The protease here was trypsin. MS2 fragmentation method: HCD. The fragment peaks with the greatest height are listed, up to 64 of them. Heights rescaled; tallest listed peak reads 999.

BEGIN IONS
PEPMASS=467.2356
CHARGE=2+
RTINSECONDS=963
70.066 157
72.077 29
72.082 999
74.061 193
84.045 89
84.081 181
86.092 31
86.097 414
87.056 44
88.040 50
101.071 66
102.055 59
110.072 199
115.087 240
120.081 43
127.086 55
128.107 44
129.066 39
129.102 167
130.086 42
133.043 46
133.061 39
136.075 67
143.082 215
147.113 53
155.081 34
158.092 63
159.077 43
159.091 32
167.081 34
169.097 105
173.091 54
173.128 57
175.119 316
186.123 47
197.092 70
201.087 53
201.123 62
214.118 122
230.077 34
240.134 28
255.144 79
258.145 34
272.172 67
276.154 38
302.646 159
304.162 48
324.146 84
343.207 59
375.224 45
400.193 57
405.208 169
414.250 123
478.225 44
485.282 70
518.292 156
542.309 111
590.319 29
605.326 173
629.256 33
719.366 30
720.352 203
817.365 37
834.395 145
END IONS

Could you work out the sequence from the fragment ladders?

The precursor ion (m/z 467.2356, charge 2+) has a neutral mass of 932.457 Da.

y series from the C-terminal end, starting value H2O + H+ (19.018):
y1 175.119: +156.101 = R
y2 304.162: +129.043 = E
y3 405.208: +101.046 = T
y4 518.292: +113.084 = L/I
y5 605.326: +87.034 = S
y6 720.352: +115.026 = D
y7 834.395: +114.043 = N
Step from the last y ion to MH+: 99.07 = V

So the match is VNDSLTER, and its mass works out to 932.456 Da. Caveat: nothing in these steps tells L from I.

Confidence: secure, 99%
Explained peaks:
175.119 y1
304.162 y2
405.208 y3
518.292 y4
605.326 y5
720.352 y6
834.395 y7
214.118 b2
158.092 y1-NH3
817.365 y7-NH3
197.092 b2-NH3
186.123 a2
173.128 internal SL-CO
201.123 internal SL
230.077 internal ND
72.082 imm(V)
74.061 imm(T)
84.045 imm(E-H2O)
86.097 imm(L/I)
87.056 imm(N)
88.040 imm(D)
102.055 imm(E)